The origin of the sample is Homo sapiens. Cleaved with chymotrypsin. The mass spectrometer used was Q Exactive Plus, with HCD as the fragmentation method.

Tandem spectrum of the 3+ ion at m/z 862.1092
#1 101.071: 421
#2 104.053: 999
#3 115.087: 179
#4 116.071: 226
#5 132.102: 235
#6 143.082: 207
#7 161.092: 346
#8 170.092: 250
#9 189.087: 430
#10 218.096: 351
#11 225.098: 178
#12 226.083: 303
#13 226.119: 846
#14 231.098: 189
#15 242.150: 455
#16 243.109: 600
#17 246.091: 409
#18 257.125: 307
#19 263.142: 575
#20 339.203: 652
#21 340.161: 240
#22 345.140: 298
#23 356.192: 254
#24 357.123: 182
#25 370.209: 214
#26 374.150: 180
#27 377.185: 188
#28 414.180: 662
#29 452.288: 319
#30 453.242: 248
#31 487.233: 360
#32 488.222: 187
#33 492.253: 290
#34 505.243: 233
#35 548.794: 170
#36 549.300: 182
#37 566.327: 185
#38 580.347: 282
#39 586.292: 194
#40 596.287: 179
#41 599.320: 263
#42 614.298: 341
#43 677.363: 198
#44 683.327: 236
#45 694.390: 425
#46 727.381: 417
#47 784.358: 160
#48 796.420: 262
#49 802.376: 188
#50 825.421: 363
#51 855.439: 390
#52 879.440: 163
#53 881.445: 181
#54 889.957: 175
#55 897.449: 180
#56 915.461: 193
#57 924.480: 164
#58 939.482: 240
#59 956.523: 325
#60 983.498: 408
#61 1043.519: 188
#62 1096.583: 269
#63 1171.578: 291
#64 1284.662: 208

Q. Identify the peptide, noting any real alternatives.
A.
* STPGMQSLLQQITENPQLIQNML - 99%

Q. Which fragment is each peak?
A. {"imm(Q)": 101.071, "imm(M)": 104.053, "y1": 132.102, "a2": 161.092, "b2": 189.087, "y2": 263.142, "int PQL": 339.203, "int NPQ": 340.161, "int TEN": 345.140, "int IQN": 356.192, "int LQQ": 370.209, "int QNM": 374.150, "y3": 377.185, "int PGMQ": 414.180, "int PQLI": 452.288, "int NPQL": 453.242, "y4-18": 487.233, "y4-17": 488.222, "y4": 505.243, "int PQLIQ": 580.347, "int PGMQSL": 614.298, "int PQLIQN": 694.390, "b8-18": 784.358, "b8": 802.376, "b9-18": 897.449, "b9": 915.461, "y8": 956.523, "b10": 1043.519, "b11": 1171.578, "b12": 1284.662}

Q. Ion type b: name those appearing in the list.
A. b2, b8, b9, b10, b11 and b12.

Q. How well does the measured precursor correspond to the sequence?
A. The calculated m/z equals 862.1085; accordingly, the error equals +0.8 ppm.